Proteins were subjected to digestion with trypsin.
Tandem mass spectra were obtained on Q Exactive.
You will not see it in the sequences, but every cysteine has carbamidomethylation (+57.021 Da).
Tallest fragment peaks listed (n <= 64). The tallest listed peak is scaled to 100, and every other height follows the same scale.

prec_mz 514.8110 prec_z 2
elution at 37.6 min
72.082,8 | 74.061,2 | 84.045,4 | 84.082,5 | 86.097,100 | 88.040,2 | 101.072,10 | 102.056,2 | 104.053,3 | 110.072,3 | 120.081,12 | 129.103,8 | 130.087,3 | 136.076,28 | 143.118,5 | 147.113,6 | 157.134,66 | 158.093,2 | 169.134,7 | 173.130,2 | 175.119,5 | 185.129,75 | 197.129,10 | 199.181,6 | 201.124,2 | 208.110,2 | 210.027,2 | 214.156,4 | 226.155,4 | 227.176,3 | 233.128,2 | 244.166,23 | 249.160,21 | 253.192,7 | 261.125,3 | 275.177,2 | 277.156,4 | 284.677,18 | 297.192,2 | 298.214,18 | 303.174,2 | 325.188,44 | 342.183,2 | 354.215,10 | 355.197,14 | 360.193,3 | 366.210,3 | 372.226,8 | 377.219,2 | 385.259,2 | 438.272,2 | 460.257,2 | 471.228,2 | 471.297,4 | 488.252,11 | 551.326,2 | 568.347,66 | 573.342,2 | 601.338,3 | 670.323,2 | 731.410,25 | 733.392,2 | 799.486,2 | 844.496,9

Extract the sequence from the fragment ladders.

The 2+ precursor ion, m/z 514.8110, has neutral mass 1027.607 Da.

Stepping through the y ions from the C-terminus, beginning from water plus a proton (19.018):
y1 147.113: +128.095 = K
y2 244.166: +97.053 = P
y3 372.226: +128.060 = Q
y4 471.297: +99.071 = V
y5 568.347: +97.050 = P
y6 731.410: +163.063 = Y
y7 844.496: +113.086 = L/I
Going from the last y ion to the whole peptide (MH+): 184.12 = tentatively A + L/I, order unknown

Series: b; read from: N-terminus; start: a proton (1.007):
b2 185.129: +184.122 = tentatively A + L/I, order unknown
b3 298.214: +113.085 = L/I

Reading, N- to C-terminus: [gap 184.122]LYPVQPK (unresolved stretches are given as masses). Each L may be isoleucine.

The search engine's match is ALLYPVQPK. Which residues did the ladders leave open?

184.122 = AL (calculated 184.121)
Its calculated mass is 1027.607 Da, and the precursor gives 1027.607.

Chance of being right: 99%
Matched peaks:
imm V 72.082
imm Q-NH3 84.045
imm K-NH3 84.082
imm L/I 86.097
imm Q 101.072
y1-H2O 129.103
y1-NH3 130.087
imm Y 136.076
y1 147.113
a2 157.134
int(PV-CO) 169.134
b2 185.129
int(PV) 197.129
int(LL-CO) 199.181
y2-H2O 226.155
int(LL) 227.176
int(YP-CO) 233.128
y2 244.166
int(LY-CO) 249.160
int(YP) 261.125
int(LY) 277.156
y5^2 284.677
b3 298.214
int(PVQ) 325.188
y3-H2O 354.215
y3-NH3 355.197
int(YPV) 360.193
y6^2 366.210
y3 372.226
y4 471.297
int(YPVQ) 488.252
y5-NH3 551.326
y5 568.347
y6 731.410
y7 844.496